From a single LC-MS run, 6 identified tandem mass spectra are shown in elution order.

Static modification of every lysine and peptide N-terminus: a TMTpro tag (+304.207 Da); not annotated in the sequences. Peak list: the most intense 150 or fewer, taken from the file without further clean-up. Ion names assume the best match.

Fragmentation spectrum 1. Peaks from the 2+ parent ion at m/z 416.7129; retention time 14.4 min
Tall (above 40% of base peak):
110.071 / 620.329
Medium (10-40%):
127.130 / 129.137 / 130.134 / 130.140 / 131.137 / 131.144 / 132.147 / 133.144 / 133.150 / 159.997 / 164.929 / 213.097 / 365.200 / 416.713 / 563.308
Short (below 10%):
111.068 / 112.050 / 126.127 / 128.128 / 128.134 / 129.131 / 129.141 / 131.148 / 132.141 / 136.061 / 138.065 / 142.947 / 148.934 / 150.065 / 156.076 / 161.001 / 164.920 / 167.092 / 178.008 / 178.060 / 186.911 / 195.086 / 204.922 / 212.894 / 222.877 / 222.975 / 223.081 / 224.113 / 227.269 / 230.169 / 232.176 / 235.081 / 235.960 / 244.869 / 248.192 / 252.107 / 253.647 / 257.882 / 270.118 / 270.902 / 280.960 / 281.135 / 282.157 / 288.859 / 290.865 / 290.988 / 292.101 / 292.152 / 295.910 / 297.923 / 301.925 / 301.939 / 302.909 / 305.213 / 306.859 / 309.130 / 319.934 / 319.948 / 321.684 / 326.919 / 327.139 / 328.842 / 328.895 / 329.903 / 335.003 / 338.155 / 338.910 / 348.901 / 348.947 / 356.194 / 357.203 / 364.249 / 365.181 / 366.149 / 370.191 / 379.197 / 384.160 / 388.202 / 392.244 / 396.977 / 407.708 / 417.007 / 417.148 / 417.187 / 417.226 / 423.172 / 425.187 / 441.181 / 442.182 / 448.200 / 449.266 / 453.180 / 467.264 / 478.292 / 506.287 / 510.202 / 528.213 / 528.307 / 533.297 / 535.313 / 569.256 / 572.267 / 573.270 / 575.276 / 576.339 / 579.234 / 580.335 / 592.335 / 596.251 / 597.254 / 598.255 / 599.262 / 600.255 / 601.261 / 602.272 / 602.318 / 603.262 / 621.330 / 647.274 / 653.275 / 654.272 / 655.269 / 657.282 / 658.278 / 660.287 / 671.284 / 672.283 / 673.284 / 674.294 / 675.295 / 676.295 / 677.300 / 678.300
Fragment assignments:
213.097  y2+ +HG
270.118  y3+ +G
327.139  y4+ +G
384.160  y5+ +G
441.181  y6+ +G
392.244  b1+ +S
449.266  b2+ +G
506.287  b3+ +G
563.308  b4+ +G
620.329  b5+ +G
379.197  b6++ +H
195.086  y2-H2O+
252.107  y3-H2O+
309.130  y4-H2O+
602.318  b5-H2O+
370.191  b6-H2O++
364.249  a1+
478.292  a3+
535.313  a4+
592.335  a5+
407.708  precursor-H2O++
416.713  precursor++
110.071  imm. H
305.213  tag ion
126.127  tag reporter
127.130  tag reporter
128.128  tag reporter
128.134  tag reporter
129.131  tag reporter
129.137  tag reporter
129.141  tag reporter
130.134  tag reporter
130.140  tag reporter
131.137  tag reporter
131.144  tag reporter
131.148  tag reporter
132.141  tag reporter
132.147  tag reporter
133.144  tag reporter
133.150  tag reporter
442.182  y6+ 13C
621.330  b5+ 13C
First choice: SGGGGHG (90%)

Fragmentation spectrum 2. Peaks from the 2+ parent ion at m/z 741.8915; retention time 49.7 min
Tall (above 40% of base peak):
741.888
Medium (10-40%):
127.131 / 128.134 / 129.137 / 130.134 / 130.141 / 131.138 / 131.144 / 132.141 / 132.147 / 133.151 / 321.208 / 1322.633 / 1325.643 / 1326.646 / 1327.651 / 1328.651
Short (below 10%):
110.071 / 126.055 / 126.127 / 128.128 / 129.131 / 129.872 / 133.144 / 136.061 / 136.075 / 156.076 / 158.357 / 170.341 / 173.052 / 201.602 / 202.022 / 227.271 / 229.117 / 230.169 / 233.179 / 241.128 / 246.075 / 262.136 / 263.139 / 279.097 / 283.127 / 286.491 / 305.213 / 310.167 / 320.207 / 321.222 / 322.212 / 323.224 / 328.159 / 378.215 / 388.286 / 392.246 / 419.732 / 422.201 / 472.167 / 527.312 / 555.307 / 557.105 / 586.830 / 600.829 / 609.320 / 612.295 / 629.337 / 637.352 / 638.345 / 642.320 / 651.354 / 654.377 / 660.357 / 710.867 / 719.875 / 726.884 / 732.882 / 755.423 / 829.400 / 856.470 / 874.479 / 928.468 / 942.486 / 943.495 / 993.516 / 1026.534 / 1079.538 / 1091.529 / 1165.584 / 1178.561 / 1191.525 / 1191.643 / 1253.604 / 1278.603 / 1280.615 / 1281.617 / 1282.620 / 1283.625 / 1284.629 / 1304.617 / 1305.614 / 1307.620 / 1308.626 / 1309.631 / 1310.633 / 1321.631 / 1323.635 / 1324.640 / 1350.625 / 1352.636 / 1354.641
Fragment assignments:
283.127  y2+ +TY
829.400  y7+
928.468  y8+ +V
1091.529  y9+ +Y
392.246  b1+ +S
555.307  b2+ +Y
654.377  b3+ +V
755.423  b4+ +T
856.470  b5+ +T
600.829  b8++ +STR
651.354  b9++ +T
422.201  y3-NH3+
1026.534  b7-H2O+
527.312  a2+
732.882  precursor-H2O++
741.888  precursor++
136.075  imm. Y
305.213  tag ion
126.127  tag reporter
127.131  tag reporter
128.128  tag reporter
128.134  tag reporter
129.131  tag reporter
129.137  tag reporter
130.134  tag reporter
130.141  tag reporter
131.138  tag reporter
131.144  tag reporter
132.141  tag reporter
132.147  tag reporter
133.144  tag reporter
133.151  tag reporter
First choice: SYVTTSTRTY (99%)

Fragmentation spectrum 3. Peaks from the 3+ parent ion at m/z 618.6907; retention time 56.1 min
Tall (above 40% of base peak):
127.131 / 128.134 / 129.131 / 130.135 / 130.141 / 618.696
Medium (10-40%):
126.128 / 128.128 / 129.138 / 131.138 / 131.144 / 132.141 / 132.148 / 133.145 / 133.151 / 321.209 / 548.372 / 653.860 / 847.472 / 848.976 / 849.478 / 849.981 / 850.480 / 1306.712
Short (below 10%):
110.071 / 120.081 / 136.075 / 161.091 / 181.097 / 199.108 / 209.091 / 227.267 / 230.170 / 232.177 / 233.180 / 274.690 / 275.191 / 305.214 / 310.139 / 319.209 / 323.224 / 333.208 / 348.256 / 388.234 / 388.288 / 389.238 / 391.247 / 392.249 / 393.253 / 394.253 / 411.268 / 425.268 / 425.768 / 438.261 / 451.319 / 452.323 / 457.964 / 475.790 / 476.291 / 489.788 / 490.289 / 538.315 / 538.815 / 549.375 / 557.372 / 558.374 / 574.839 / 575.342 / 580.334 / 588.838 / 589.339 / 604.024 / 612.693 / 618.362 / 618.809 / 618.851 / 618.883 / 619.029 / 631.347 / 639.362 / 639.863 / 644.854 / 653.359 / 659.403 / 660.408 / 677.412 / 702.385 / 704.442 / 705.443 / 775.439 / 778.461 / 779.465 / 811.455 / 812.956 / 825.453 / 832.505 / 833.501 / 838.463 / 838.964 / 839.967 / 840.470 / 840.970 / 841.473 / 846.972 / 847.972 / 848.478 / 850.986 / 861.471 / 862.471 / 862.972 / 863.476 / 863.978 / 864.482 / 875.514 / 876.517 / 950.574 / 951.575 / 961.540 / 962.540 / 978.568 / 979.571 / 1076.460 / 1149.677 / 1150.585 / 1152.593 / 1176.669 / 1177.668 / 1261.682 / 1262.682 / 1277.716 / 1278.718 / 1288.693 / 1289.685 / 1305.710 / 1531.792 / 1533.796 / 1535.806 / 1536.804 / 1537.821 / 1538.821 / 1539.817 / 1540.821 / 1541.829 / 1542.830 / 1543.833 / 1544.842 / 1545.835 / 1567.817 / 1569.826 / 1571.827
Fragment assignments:
451.319  y1+ +K
548.372  y2+ +P
274.690  y2++
677.412  y3+ +E
778.461  y4+ +T
875.514  y5+ +P
438.261  y5++
979.571  b5+
490.289  b5++
538.815  b6++ +P
1177.668  b7+ +T
589.339  b7++
1306.712  b8+ +E
653.860  b8++
702.385  b9++ +P
659.403  y3-H2O+
1262.682  y8-H2O+
557.372  b2-NH3+
704.442  b3-NH3+
832.505  b4-H2O+
833.501  b4-NH3+
961.540  b5-H2O+
580.334  b7-H2O++
1288.693  b8-H2O+
1289.685  b8-NH3+
644.854  b8-H2O++
1278.718  a8+
612.693  precursor-H2O+++
618.696  precursor+++
120.081  imm. F
126.128  tag reporter
127.131  tag reporter
128.128  tag reporter
128.134  tag reporter
129.131  tag reporter
129.138  tag reporter
130.135  tag reporter
130.141  tag reporter
131.138  tag reporter
131.144  tag reporter
132.141  tag reporter
132.148  tag reporter
133.145  tag reporter
133.151  tag reporter
275.191  y2++ 13C
452.323  y1+ 13C
549.375  y2+ 13C
558.374  b2-NH3+ 13C
660.408  y3-H2O+ 13C
705.443  b3-NH3+ 13C
779.465  y4+ 13C
876.517  y5+ 13C
962.540  b5-H2O+ 13C
First choice: RIFQ[+0.9840]EPTEPK (85%)

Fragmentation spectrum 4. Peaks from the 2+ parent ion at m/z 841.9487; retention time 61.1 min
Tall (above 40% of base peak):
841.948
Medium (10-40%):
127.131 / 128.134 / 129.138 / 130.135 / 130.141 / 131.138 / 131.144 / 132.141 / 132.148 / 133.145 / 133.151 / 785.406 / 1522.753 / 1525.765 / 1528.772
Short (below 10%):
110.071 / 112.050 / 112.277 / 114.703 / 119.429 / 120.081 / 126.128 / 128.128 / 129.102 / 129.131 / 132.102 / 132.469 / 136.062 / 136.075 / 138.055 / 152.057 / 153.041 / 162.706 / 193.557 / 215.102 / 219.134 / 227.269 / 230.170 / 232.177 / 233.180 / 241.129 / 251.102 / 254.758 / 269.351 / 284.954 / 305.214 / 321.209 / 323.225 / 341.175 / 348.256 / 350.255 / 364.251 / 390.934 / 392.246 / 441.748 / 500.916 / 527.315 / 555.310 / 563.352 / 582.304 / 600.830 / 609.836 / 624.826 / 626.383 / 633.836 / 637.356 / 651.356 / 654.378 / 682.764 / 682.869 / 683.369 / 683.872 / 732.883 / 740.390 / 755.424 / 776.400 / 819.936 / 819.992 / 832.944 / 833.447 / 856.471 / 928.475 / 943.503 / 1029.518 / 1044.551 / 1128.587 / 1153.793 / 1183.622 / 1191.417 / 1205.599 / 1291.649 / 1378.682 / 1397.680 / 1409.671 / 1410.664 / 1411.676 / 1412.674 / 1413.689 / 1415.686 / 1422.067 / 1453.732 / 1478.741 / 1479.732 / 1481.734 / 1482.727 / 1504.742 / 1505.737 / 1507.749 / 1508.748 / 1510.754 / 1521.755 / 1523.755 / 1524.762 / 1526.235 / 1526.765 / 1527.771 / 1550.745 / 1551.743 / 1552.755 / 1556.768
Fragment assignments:
219.134  y2+ +SL
740.390  y6+
928.475  y8+ +TS
1029.518  y9+ +T
1128.587  y10+ +V
1291.649  y11+ +Y
392.246  b1+ +S
555.310  b2+ +Y
654.378  b3+ +V
755.424  b4+ +T
856.471  b5+ +T
943.503  b6+ +S
1044.551  b7+ +T
600.830  b8++ +R
651.356  b9++ +T
732.883  b10++ +Y
776.400  b11++ +S
1183.622  b8-NH3+
364.251  a1+
527.315  a2+
626.383  a3+
832.944  precursor-H2O++
841.948  precursor++
136.075  imm. Y
305.214  tag ion
126.128  tag reporter
127.131  tag reporter
128.128  tag reporter
128.134  tag reporter
129.131  tag reporter
129.138  tag reporter
130.135  tag reporter
130.141  tag reporter
131.138  tag reporter
131.144  tag reporter
132.141  tag reporter
132.148  tag reporter
133.145  tag reporter
133.151  tag reporter
833.447  precursor-H2O++ 13C
First choice: SYVTTSTRTYSL (99%)

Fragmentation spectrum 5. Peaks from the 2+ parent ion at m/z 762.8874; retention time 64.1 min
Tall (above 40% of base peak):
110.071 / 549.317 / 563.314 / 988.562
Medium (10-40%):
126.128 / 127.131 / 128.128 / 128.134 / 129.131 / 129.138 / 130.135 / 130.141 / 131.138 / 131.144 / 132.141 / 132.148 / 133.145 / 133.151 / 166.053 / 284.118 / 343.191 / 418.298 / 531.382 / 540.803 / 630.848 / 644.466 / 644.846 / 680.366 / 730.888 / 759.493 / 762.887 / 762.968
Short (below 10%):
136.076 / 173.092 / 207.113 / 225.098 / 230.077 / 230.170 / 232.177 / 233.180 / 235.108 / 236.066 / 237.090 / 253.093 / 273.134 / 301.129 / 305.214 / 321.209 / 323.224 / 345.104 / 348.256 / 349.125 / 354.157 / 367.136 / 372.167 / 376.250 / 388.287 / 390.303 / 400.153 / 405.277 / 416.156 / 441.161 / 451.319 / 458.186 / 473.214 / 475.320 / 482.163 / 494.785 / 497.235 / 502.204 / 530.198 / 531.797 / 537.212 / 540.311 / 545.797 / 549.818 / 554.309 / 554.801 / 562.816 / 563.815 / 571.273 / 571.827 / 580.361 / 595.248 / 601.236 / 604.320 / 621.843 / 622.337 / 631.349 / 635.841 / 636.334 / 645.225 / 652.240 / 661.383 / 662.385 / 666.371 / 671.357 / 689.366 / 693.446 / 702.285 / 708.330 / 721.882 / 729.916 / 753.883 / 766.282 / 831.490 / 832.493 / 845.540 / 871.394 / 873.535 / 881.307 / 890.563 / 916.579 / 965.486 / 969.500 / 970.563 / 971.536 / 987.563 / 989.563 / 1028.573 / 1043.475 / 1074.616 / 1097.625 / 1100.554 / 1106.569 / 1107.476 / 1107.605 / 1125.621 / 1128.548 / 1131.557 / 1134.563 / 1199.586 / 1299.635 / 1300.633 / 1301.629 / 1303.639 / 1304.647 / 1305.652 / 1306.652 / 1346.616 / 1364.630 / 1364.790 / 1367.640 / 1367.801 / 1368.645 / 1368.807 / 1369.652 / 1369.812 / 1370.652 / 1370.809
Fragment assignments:
166.053  y1+ +M[+15.9949]
237.090  y2+ +A
400.153  y3+ +Y
537.212  y4+ +H
652.240  y5+ +D
766.282  y6+ +N
881.307  y7+ +D
441.161  y7++
1107.476  y9+ +LL
418.298  b1+ +I
531.382  b2+ +L
644.466  b3+ +L
759.493  b4+ +D
873.535  b5+ +N
988.562  b6+ +D
1125.621  b7+ +H
563.314  b7++
644.846  b8++ +Y
680.366  b9++ +A
173.092  y2-CH4SO+
473.214  y4-CH4SO+
702.285  y6-CH4SO+
1043.475  y9-CH4SO+
971.536  b6-NH3+
1107.605  b7-H2O+
554.309  b7-H2O++
554.801  b7-NH3++
635.841  b8-H2O++
636.334  b8-NH3++
671.357  b9-H2O++
390.303  a1+
845.540  a5+
1097.625  a7+
730.888  precursor-CH4SO++
753.883  precursor-H2O++
762.887  precursor++
207.113  int. YA-CO
225.098  int. DH-CO
230.077  int. DN
235.108  int. YA
253.093  int. DH
273.134  int. HY-CO
301.129  int. HY
345.104  int. DND
367.136  int. NDH
372.167  int. HYA
416.156  int. DHY
458.186  int. LDND
482.163  int. DNDH
530.198  int. NDHY
110.071  imm. H
136.076  imm. Y
305.214  tag ion
126.128  tag reporter
127.131  tag reporter
128.128  tag reporter
128.134  tag reporter
129.131  tag reporter
129.138  tag reporter
130.135  tag reporter
130.141  tag reporter
131.138  tag reporter
131.144  tag reporter
132.141  tag reporter
132.148  tag reporter
133.145  tag reporter
133.151  tag reporter
563.815  b7++ 13C
989.563  b6+ 13C
First choice: ILLDNDHYAM[+15.9949] (99%)

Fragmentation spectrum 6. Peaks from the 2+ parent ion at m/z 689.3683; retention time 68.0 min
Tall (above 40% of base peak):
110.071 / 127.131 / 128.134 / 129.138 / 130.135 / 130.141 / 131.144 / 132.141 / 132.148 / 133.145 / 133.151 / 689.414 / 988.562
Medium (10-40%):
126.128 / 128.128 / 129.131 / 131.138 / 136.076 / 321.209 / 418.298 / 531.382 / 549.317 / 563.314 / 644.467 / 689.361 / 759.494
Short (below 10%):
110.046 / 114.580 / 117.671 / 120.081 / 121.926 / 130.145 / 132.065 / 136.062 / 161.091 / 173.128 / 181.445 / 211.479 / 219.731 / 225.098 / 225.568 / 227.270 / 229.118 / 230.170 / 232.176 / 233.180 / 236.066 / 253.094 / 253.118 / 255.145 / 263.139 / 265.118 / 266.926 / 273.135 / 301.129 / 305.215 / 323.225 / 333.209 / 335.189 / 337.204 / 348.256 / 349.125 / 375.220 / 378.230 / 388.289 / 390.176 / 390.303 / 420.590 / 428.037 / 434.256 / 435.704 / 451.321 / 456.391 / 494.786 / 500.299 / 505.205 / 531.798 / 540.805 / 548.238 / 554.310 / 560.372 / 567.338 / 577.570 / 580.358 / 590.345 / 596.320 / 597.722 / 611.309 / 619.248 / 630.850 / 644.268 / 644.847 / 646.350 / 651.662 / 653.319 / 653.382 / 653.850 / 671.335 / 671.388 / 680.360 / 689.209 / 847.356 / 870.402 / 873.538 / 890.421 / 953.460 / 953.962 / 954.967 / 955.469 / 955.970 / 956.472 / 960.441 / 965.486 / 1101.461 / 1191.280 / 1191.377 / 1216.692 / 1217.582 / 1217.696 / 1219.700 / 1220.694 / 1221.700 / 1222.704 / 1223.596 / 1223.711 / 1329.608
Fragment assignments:
253.118  y2+ +YA
390.176  y3+ +H
505.205  y4+ +D
619.248  y5+ +N
847.356  y7+ +LD
960.441  y8+ +L
418.298  b1+ +I
531.382  b2+ +L
644.467  b3+ +L
759.494  b4+ +D
873.538  b5+ +N
988.562  b6+ +D
563.314  b7++ +H
644.847  b8++ +Y
554.310  b7-H2O++
390.303  a1+
680.360  precursor-H2O++
225.098  int. DH-CO
229.118  int. LD
253.094  int. DH
273.135  int. HY-CO
301.129  int. HY
110.071  imm. H
136.076  imm. Y
305.215  tag ion
126.128  tag reporter
127.131  tag reporter
128.128  tag reporter
128.134  tag reporter
129.131  tag reporter
129.138  tag reporter
130.135  tag reporter
130.141  tag reporter
130.145  tag reporter
131.138  tag reporter
131.144  tag reporter
132.141  tag reporter
132.148  tag reporter
133.145  tag reporter
133.151  tag reporter
First choice: ILLDNDHYA (99%)

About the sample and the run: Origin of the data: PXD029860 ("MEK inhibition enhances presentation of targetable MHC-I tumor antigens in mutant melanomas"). This sample is of Homo sapiens origin. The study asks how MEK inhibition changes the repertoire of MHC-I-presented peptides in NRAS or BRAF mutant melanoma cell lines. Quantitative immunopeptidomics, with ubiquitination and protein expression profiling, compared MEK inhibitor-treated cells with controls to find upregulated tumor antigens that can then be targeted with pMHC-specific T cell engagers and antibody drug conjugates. The sample: strain: SK-MEL-5; material: melanoma cells. The proteins underwent trypsin digestion. How were the spectra acquired? On Orbitrap Exploris 480, using HCD.